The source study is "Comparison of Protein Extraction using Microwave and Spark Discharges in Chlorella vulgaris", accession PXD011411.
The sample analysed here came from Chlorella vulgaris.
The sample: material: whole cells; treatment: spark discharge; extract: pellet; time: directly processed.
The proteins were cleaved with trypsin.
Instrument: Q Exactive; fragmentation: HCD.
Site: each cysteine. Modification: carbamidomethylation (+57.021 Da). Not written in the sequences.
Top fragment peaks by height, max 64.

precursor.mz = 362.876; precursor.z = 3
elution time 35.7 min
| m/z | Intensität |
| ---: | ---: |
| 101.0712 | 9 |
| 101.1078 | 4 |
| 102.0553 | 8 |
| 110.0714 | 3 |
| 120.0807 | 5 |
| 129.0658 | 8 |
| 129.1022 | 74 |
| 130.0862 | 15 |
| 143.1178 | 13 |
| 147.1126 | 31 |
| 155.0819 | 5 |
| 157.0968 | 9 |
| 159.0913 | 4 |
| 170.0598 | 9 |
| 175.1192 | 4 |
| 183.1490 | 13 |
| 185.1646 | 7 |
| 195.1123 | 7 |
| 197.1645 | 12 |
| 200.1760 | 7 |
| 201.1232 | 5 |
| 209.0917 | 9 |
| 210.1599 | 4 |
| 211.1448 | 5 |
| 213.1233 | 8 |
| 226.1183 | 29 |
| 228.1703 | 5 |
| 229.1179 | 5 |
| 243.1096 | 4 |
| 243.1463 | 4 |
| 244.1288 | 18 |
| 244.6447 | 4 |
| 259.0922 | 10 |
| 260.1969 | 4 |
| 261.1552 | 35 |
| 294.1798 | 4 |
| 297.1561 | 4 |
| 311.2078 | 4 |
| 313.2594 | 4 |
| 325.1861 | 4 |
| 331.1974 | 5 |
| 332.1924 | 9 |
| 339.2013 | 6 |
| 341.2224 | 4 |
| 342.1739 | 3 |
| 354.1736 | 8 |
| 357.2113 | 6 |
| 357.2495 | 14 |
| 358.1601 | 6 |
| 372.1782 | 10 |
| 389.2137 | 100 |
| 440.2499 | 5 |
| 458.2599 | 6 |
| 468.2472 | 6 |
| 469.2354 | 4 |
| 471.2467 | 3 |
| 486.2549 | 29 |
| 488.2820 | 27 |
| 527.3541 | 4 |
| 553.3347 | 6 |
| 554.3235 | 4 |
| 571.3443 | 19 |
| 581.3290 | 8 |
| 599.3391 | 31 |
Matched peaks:
mz,ion
389.21,y4+
129.10,y1-H2O+
261.16,y2+
147.11,y1+
599.34,b5+
486.25,b4+
488.28,y5+
571.34,a5+
244.13,y2-NH3+
130.09,y1-NH3+
259.09,internal EE
372.18,internal EEI
332.19,y3+
157.10,internal VG
101.07,internal GA-CO
102.06,Imm-E
581.33,b5-H2O+
129.07,internal GA
195.11,y4++
200.18,a2+
468.25,b4-H2O+
357.21,b3+
458.26,a4+
339.20,b3-H2O+
358.16,internal VEE
201.12,internal VE-CO
229.12,internal VE
228.17,b2+
211.14,b2-NH3+
243.11,internal GAN
210.16,b2-H2O+
243.15,y2-H2O+
244.64,y5++
101.11,a1+
471.25,y9-NH3++
342.17,internal VGAN
Rank 1: KVEEIVGANK (confidence 99%)
Elemental formula: C47H83N13O16
Calculated mass: 1085.6081 Da
Cleavages seen: 8 of 9
Protein match: Thioredoxin (D9Q98_007762, A0A9D4THJ6)
Order not shown by the fragments: K1-V2